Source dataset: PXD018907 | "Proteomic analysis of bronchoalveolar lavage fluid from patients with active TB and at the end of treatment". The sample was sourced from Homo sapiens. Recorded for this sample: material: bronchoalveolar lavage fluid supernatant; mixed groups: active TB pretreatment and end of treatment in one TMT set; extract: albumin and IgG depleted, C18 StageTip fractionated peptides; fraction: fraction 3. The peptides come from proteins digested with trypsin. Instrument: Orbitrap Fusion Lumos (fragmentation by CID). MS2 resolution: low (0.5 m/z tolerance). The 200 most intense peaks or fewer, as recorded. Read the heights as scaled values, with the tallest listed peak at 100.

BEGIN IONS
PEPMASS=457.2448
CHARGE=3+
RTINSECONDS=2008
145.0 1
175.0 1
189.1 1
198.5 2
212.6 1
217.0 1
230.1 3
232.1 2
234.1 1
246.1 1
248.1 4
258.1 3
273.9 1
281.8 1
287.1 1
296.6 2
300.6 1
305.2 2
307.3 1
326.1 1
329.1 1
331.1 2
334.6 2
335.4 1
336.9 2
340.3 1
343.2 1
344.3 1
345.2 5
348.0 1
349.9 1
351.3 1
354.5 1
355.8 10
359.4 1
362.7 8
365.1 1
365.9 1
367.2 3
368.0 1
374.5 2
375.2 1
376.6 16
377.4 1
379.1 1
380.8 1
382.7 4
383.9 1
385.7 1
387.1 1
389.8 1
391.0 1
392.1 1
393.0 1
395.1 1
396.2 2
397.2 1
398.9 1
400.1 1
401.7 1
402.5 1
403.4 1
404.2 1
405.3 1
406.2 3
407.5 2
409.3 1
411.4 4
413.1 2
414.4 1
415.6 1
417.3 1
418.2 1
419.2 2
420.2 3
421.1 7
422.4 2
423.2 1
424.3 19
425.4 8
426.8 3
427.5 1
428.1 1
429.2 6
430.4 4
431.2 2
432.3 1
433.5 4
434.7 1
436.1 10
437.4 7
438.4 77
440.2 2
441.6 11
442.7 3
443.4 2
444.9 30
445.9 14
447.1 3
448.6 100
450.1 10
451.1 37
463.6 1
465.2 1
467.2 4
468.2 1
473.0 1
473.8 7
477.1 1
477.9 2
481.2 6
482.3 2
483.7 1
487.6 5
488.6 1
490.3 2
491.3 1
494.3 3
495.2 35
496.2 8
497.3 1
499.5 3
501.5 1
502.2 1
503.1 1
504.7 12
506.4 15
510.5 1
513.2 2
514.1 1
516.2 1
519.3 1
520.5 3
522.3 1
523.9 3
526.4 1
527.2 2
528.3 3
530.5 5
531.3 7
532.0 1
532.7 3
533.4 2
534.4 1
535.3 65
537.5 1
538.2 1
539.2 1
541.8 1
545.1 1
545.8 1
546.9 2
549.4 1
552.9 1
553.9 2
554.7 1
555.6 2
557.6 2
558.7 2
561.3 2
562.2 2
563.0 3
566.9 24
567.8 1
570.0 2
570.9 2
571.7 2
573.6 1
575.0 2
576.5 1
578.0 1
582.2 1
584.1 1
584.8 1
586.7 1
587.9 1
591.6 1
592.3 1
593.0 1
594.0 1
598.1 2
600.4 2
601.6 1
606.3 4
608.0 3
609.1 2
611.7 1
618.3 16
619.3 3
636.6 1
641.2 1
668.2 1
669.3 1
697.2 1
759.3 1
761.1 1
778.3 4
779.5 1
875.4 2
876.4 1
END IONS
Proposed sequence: [+229.1629]-GHAPC[+57.0215]SSVLGR (confidence 99%)
Molecular formula: C54[13C]4H97N18[15N]O17S | Precursor error: -0.7 ppm | Explained intensity: 31% | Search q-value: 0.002 | Neutral mass: 1368.713 Da | Residues whose order the peaks leave open: G1-H2, S7-V8, L9-R11
Annotation: 345.2 y3+, 531.3 y5+, 618.3 y6+, 778.3 y7+, 438.4 y8++, 473.8 y9++, 424.3 b2+, 495.2 b3+, 376.6 b5++, 420.2 b6++, 467.2 a3+, 504.7 b8-H2O++ or b8-NH3++, 451.1 precursor-H2O+++, 425.4 b2+ isotope, 496.2 b3+ isotope, 619.3 y6+ isotope, 779.5 y7+ isotope